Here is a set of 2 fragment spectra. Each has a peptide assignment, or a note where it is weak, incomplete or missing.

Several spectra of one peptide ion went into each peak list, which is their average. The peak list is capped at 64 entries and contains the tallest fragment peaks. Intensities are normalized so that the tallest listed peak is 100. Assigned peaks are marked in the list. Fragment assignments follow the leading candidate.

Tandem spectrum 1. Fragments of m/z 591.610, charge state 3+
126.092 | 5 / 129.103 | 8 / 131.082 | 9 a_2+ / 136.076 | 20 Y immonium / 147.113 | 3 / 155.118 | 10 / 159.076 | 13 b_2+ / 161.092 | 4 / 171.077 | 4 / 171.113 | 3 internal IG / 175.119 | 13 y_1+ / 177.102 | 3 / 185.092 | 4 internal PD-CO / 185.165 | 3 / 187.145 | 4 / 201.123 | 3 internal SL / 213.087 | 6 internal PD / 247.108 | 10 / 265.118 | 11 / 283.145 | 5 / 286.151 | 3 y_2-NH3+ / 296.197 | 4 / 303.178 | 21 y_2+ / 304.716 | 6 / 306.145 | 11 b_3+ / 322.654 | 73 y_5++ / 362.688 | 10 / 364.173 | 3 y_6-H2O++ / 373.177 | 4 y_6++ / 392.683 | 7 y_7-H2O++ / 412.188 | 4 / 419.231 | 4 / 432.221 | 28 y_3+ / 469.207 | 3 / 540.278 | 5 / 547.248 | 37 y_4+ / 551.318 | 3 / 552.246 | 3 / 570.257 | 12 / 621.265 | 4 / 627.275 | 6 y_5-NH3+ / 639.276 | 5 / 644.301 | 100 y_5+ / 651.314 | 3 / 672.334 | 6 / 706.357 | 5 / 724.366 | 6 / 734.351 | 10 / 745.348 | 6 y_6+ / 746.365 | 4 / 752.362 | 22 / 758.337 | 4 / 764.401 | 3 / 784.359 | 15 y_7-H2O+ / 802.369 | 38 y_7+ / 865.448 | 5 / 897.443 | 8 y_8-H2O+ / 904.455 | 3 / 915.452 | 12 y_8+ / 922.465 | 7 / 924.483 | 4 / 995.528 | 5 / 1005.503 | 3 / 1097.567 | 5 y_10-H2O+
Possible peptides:
  TGFY(+42.01)M(+15.99)SLIGTPDEQR, probability 99%
Protein: S-ribosylhomocysteine lyase (luxS, P45578)

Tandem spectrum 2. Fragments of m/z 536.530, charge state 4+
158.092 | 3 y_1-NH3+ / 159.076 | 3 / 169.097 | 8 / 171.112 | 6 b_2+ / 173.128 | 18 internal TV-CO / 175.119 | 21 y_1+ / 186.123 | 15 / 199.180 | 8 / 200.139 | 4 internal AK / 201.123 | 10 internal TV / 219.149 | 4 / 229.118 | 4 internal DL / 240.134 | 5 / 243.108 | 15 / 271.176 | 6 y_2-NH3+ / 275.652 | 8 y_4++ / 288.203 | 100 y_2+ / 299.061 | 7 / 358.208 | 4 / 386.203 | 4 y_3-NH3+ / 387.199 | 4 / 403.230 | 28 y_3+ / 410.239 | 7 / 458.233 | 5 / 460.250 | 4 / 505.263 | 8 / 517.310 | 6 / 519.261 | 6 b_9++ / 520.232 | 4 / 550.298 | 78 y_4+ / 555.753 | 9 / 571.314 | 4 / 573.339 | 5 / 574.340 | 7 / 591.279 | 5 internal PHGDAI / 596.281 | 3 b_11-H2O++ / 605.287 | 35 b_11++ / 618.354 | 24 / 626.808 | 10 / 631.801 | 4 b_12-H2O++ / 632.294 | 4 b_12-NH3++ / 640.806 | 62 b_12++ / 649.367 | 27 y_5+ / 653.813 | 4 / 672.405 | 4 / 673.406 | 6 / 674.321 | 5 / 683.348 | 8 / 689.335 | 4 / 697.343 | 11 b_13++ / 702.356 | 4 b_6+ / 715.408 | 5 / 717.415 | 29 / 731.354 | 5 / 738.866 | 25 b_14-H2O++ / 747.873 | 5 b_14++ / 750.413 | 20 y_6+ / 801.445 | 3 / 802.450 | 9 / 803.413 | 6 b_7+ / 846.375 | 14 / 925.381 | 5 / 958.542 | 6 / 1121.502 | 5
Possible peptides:
  VAKTM(+57.02)NTPHGDAITVFDLR, probability 75%
  VAK(+57.02)TMNTPHGDAITVFDLR, probability 15%
  (+57.02)-VAKTMNTPHGDAITVFDLR, probability 5%
The peaks do not settle the modification site.
Protein: S-ribosylhomocysteine lyase (luxS, P45578)

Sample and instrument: The analysed material came from Escherichia coli. Fragmentation mode: HCD.